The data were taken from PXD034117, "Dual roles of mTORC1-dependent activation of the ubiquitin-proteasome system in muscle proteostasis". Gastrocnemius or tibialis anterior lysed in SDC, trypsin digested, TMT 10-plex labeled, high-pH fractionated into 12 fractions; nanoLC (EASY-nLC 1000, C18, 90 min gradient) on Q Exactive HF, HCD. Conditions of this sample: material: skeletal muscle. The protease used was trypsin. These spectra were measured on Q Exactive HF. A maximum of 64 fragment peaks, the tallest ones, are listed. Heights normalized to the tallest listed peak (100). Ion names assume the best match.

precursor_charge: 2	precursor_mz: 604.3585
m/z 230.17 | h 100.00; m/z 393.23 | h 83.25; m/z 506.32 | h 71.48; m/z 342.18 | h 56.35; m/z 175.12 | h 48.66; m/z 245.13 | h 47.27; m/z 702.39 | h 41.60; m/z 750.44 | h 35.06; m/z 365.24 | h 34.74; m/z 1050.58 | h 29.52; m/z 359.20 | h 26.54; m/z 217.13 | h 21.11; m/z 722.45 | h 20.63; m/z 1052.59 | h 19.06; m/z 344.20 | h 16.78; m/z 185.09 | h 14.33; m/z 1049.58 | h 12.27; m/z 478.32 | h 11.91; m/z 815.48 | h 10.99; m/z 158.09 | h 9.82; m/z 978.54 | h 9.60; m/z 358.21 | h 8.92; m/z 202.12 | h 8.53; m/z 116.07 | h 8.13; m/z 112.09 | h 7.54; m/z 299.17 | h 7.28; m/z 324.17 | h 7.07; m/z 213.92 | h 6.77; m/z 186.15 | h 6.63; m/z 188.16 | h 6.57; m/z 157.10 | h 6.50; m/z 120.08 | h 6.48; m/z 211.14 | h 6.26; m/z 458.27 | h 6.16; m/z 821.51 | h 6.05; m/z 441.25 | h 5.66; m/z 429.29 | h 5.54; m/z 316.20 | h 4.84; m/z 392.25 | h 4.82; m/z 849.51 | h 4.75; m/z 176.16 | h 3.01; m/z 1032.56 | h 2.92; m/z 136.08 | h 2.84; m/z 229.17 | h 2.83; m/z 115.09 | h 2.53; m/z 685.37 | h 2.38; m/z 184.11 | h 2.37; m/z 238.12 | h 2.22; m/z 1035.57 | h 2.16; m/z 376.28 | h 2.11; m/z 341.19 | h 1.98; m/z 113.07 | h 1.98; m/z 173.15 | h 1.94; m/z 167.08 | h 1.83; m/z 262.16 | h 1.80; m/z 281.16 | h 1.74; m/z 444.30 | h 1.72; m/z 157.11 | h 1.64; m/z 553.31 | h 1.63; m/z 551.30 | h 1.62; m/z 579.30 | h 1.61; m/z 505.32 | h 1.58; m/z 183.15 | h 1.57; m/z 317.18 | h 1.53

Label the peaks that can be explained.
* 175.12 = y1+
* 359.20 = y3+
* 458.27 = y4+
* 702.39 = y6+
* 815.48 = y7+
* 393.23 = b1+
* 506.32 = b2+
* 750.44 = b4+
* 849.51 = b5+
* 157.11 = y1-H2O+
* 158.09 = y1-NH3+
* 341.19 = y3-H2O+
* 342.18 = y3-NH3+
* 441.25 = y4-NH3+
* 685.37 = y6-NH3+
* 365.24 = a1+
* 478.32 = a2+
* 722.45 = a4+
* 821.51 = a5+
* 157.10 = int. PS-CO
* 167.08 = int. PS-H2O
* 183.15 = int. LP-CO
* 185.09 = int. PS
* 211.14 = int. LP
* 217.13 = int. PF-CO
* 245.13 = int. PF
* 344.20 = int. PFV
* 358.21 = int. LPF
* 112.09 = immonium R-NH3
* 120.08 = immonium F
* 136.08 = immonium Y
* 230.17 = whole tag

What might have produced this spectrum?
(+229.16)-YLPFVPSR, firm, 99%

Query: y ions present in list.
y1, y3, y4, y6 and y7.